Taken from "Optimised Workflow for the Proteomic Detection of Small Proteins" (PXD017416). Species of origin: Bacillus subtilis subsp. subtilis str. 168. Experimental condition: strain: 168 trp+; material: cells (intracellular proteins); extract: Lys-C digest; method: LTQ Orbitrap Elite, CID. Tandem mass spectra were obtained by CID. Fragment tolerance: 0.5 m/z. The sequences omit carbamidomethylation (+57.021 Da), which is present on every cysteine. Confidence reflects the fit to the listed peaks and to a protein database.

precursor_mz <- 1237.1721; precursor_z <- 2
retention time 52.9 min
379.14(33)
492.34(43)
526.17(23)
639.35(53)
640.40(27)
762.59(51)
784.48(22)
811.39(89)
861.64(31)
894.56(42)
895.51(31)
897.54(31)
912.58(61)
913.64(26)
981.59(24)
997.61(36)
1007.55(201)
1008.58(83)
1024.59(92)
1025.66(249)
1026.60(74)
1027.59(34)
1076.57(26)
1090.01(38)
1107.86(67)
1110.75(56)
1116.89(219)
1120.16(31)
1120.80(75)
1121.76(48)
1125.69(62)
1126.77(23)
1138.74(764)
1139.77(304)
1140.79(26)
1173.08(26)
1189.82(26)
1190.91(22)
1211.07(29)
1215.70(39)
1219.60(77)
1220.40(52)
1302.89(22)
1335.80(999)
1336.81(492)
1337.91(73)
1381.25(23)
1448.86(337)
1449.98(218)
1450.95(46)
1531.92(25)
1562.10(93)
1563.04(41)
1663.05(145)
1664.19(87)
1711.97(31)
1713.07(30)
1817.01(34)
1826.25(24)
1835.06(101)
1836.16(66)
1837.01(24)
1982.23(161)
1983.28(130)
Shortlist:
#1 LQHIFGDTIIPLTYVNSTAEIK (99%)
PTMs: none
Formula: C114H181N27O34
Bond coverage: 11 of 21
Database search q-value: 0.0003
From protein: Quinolinate synthase (nadA, Q9KWZ1)
Organism: Bacillus subtilis
Order taken from the database: L1-Q2, H3-I4, G6-D7, P11-L12, N16-K22
Fragment assignments:
379.14(33) ?
492.34(43) b4
526.17(23) ?
639.35(53) b5
640.40(27) b5 M+1
762.59(51) y7
784.48(22) ?
811.39(89) b7
861.64(31) y8
894.56(42) b8-H2O
895.51(31) ?
897.54(31) ?
912.58(61) b8
913.64(26) b8 M+1
981.59(24) ?
997.61(36) a9
1007.55(201) b9-H2O or y9-NH3
1008.58(83) ?
1024.59(92) y9
1025.66(249) b9
1026.60(74) b9 M+1
1027.59(34) ?
1076.57(26) ?
1090.01(38) ?
1107.86(67) ?
1110.75(56) a10
1116.89(219) y20++
1120.16(31) ?
1120.80(75) b10-H2O
1121.76(48) ?
1125.69(62) y10
1126.77(23) y10 M+1
1138.74(764) b10
1139.77(304) b10 M+1
1140.79(26) ?
1173.08(26) ?
1189.82(26) ?
1190.91(22) ?
1211.07(29) ?
1215.70(39) ?
1219.60(77) ?
1220.40(52) ?
1302.89(22) ?
1335.80(999) y12
1336.81(492) y12 M+1
1337.91(73) ?
1381.25(23) ?
1448.86(337) y13
1449.98(218) ?
1450.95(46) ?
1531.92(25) ?
1562.10(93) y14
1563.04(41) y14 M+1
1663.05(145) y15
1664.19(87) y15 M+1
1711.97(31) b15
1713.07(30) b15 M+1
1817.01(34) y17-H2O
1826.25(24) ?
1835.06(101) y17
1836.16(66) y17 M+1
1837.01(24) ?
1982.23(161) y18
1983.28(130) y18 M+1